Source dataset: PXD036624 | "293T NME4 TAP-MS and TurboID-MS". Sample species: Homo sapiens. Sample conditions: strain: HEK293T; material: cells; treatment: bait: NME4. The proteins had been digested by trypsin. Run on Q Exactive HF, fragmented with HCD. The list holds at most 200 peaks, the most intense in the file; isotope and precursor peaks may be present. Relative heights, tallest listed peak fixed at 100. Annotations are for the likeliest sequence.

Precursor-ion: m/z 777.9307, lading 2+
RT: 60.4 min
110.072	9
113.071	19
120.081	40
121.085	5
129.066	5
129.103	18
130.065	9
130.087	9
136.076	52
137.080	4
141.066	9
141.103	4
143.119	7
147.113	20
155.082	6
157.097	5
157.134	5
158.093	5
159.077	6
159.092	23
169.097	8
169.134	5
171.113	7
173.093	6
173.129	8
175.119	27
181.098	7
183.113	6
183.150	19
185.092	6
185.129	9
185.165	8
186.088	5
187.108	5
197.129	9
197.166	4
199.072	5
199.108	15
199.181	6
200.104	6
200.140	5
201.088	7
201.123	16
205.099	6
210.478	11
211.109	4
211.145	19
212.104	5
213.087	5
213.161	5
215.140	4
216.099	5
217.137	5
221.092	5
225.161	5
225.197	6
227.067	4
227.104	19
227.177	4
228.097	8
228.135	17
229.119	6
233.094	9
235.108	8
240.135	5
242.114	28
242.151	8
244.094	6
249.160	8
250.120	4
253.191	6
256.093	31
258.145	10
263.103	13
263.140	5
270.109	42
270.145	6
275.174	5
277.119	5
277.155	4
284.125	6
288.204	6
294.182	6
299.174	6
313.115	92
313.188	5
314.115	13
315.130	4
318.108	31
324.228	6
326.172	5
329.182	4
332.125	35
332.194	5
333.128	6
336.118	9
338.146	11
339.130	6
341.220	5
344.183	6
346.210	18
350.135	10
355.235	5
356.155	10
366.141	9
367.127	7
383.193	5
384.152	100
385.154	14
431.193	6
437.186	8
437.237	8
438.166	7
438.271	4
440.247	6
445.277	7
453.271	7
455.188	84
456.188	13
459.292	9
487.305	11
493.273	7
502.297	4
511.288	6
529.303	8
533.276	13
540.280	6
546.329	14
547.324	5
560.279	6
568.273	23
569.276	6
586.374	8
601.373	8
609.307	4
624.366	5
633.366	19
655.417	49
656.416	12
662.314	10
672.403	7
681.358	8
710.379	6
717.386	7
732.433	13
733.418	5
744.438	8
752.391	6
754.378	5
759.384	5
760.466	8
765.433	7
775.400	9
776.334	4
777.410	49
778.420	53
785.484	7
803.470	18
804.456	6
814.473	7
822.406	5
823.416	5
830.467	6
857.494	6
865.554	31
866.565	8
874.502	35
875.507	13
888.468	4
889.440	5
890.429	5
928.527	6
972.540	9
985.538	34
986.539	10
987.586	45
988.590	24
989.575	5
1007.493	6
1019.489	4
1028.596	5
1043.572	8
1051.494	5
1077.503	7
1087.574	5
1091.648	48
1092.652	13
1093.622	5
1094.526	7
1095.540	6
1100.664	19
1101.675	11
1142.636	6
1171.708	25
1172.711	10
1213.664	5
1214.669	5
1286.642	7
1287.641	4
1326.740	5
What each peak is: 113.071 = a1, 129.066 = internal GA, 129.103 = y1-H2O, 130.087 = y1-NH3, 141.066 = b1, 143.119 = internal AV-CO, 147.113 = y1, 157.134 = internal AI-CO, 169.097 = internal VS-H2O, 171.113 = internal AV, 173.129 = internal SI-CO, 183.113 = internal SI-H2O, 185.129 = internal AI, 187.108 = internal VS, 199.181 = internal IL-CO, 200.104 = internal AQ, 201.123 = internal SI, 227.177 = internal IL, 228.097 = a2, 242.151 = internal AAV, 244.094 = internal DGA, 256.093 = b2, 258.145 = y2-NH3, 275.174 = y2, 313.115 = b3, 313.188 = internal IAQ, 314.115 = b3 iso1, 315.130 = internal DGAA, 329.182 = y3-NH3, 346.210 = y3, 355.235 = internal LAAV, 356.155 = a4, 366.141 = b4-H2O, 367.127 = b4-NH3, 384.152 = b4, 385.154 = b4 iso1, 438.166 = b5-NH3, 455.188 = b5, 456.188 = b5 iso1, 459.292 = y4, 529.303 = y5-NH3, 540.280 = a6, 546.329 = y5, 568.273 = b6, 569.276 = b6 iso1, 681.358 = b7, 732.433 = y7, 752.391 = b8, 803.470 = y8, 874.502 = y9, 875.507 = y9 iso1, 987.586 = y10, 988.590 = y10 iso1, 1100.664 = y11, 1101.675 = y11 iso1, 1171.708 = y12, 1172.711 = y12 iso1
Putative IDs:
1. (+26.02)-NDGAAILAAVSSIAQK (85%)
Modified residues: an acetaldehyde adduct on the N-terminus
Calculated monoisotopic mass: 1553.8413 Da
Precursor mass error: +3.6 ppm
Cleavages seen: 14 of 15
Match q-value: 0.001